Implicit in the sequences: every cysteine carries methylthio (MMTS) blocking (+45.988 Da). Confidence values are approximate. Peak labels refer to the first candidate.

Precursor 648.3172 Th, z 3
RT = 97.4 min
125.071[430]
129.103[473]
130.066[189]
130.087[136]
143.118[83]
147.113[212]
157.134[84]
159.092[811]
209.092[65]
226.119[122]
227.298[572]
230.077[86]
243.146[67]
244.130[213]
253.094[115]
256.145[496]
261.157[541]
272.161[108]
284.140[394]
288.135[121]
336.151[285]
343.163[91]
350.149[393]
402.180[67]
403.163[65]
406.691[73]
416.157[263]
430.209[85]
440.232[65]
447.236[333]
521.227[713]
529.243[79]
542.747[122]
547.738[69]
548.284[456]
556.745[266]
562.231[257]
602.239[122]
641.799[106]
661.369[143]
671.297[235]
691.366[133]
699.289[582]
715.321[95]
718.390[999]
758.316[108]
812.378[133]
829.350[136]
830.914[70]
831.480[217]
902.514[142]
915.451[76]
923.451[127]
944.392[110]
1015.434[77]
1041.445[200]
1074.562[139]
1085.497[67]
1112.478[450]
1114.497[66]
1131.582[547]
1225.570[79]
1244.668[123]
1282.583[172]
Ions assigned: y1+ +K at 147.113, y2+ +N at 261.157, y3+ +W at 447.236, y4+ +T at 548.284, y5+ +L at 661.369, y6+ +G at 718.390, y7+ +I at 831.480, y8+ +A at 902.514, y10+ +GD at 1074.562, y11+ +G at 1131.582, y12+ +I at 1244.668, y13++ +H at 691.366, y16++ +WYD at 923.451, b2+ +PW at 284.140, b4+ +YD at 562.231, b5+ +H at 699.289, b5++ at 350.149, b6+ +I at 812.378, b6++ at 406.691, b9+ +GGD at 1041.445, b9++ at 521.227, b10+ +A at 1112.478, b10++ at 556.745, b11+ +I at 1225.570, b12+ +G at 1282.583, b12++ at 641.799, y1-H2O+ at 129.103, y1-NH3+ at 130.087, y2-H2O+ at 243.146, y2-NH3+ at 244.130, y3-NH3+ at 430.209, b10-H2O++ at 547.738, a2+ at 256.145, a5+ at 671.297, int GGD at 230.077, int DH at 253.094, int GLT at 272.161, int TW at 288.135, int IGGD at 343.163, int TWN at 402.180, int YDH at 416.157, int YDHI at 529.243, int WYDH at 602.239, W immonium at 159.092
Rank 1: PWYDHIGGDAIGLTWNK 0.99
Monoisotopic mass: 1941.9373 Da
Error: -3.9 ppm
Matched intensity: 80%
Cleavages seen: 14 of 16
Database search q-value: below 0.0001
Neutral mass: 1941.930 Da
Order not fixed by the main ion series: Y3-D4, G8-D9

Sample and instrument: Sampled organism(s): Arabidopsis thaliana. Sample conditions: strain: Col-0; material: seedlings, 7-day-old; extract: streptavidin pull-down of biotinylated proteins, on-bead trypsin digest. Proteins were subjected to digestion with trypsin. Fragmentation: HCD; instrument: Orbitrap Exploris 480.